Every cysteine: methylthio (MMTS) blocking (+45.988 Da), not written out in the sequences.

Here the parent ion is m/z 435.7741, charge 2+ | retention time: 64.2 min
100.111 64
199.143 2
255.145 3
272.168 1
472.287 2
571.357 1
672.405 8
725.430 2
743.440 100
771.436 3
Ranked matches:
* AIITSLPR (about even)
Precursor neutral mass: 869.534 Da
Peak identities:
100.111 64 unknown
199.143 2 unknown
255.145 3 y2-NH3
272.168 1 y2
472.287 2 y4
571.357 1 unknown
672.405 8 unknown
725.430 2 unknown
743.440 100 unknown
771.436 3 unknown

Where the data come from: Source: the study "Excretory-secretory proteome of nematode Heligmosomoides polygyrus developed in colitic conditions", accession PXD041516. Sample source (organism): Heligmosomoides polygyrus bakeri. Digest: trypsin. MS/MS acquired on LTQ Orbitrap Elite.